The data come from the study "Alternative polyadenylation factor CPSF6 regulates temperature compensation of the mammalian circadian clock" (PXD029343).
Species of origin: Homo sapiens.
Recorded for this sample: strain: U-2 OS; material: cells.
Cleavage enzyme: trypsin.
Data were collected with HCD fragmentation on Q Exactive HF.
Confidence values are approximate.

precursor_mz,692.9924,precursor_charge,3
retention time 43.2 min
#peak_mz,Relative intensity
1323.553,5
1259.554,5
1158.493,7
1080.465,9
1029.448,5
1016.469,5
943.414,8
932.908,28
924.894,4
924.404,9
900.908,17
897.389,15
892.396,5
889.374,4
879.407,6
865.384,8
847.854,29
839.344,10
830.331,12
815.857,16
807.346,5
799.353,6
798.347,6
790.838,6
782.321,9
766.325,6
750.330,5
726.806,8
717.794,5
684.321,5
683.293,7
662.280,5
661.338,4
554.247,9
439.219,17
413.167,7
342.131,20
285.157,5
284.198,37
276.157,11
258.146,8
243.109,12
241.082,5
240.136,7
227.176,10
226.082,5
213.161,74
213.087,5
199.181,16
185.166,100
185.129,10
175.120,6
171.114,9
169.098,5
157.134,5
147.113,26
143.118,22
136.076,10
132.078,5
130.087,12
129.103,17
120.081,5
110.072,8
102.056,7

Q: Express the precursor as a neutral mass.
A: Subtract 1.00728 from the m/z and multiply the result by 3: 2075.955 Da.

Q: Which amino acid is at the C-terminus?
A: Lysine (K)

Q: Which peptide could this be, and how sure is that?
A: VLAVNQENEHLM(+15.99)EDYEK (99%)

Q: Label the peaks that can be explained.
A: 147.113 -> y1, 276.157 -> y2, 439.219 -> y3, 554.247 -> y4, 683.293 -> y5, 830.331 -> y6, 943.414 -> y7, 1080.465 -> y8, 1323.553 -> y10, 662.280 -> y10 2+, 726.806 -> y11 2+, 790.838 -> y12 2+, 847.854 -> y13 2+, 897.389 -> y14 2+, 932.908 -> y15 2+, 213.161 -> b2, 284.198 -> b3, 129.103 -> y1-H2O, 130.087 -> y1-NH3, 258.146 -> y2-H2O, 766.325 -> y6-CH4SO, 879.407 -> y7-CH4SO, 1016.469 -> y8-CH4SO, 1259.554 -> y10-CH4SO, 717.794 -> y11-H2O 2+, 782.321 -> y12-NH3 2+, 815.857 -> y13-CH4SO 2+, 839.344 -> y13-NH3 2+, 865.384 -> y14-CH4SO 2+, 900.908 -> y15-CH4SO 2+, 924.404 -> y15-NH3 2+, 892.396 -> b15-H2O 2+, 185.166 -> a2, 143.118 -> int(AV-CO), 157.134 -> int(LA-CO), 171.114 -> int(AV), 185.129 -> int(LA), 243.109 -> int(NQ), 285.157 -> int(AVN), 102.056 -> E immonium, 110.072 -> H immonium, 136.076 -> Y immonium